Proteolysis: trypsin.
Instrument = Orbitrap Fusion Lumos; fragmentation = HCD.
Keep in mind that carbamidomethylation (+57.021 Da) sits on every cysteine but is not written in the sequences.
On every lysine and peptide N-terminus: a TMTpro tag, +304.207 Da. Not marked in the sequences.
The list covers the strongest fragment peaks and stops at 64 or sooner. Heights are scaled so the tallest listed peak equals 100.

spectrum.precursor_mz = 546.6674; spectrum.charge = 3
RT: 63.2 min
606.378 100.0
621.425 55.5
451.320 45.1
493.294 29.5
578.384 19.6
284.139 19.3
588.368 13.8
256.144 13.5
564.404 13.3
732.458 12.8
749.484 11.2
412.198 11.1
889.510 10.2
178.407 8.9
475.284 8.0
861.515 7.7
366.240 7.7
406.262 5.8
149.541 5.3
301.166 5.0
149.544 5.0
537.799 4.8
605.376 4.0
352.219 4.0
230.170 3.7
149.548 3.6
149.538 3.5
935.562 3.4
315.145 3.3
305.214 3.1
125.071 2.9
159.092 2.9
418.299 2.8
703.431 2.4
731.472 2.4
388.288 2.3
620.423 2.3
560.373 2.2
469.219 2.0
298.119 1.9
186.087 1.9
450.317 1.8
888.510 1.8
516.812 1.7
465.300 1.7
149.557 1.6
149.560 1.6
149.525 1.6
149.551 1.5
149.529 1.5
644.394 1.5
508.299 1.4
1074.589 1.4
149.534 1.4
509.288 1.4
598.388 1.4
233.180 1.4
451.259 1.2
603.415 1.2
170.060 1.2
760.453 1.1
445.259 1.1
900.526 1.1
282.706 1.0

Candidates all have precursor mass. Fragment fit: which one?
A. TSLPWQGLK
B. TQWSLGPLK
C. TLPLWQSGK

A
For the b and y ions, the match counts are 13 for A, 5 for B and 2 for C.

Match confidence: almost certain, 99%
Annotation: 606.378 b3; 621.425 y3; 451.320 y1; 493.294 b2; 578.384 a3; 284.139 internal-PW; 588.368 b3-H2O; 256.144 internal-PW-CO; 564.404 y2; 732.458 y4-NH3; 749.484 y4; 412.198 internal-PWQ; 889.510 b5; 475.284 b2-H2O; 861.515 a5; 406.262 b1; 935.562 y5; 315.145 internal-WQ; 305.214 whole tag; 159.092 W immonium; 703.431 b4; 731.472 y4-H2O; 469.219 internal-PWQG; 186.087 internal-QG; 516.812 y6²⁺; 465.300 a2; 508.299 y6-NH3²⁺; 1074.589 b7; 603.415 y3-H2O; 282.706 y2²⁺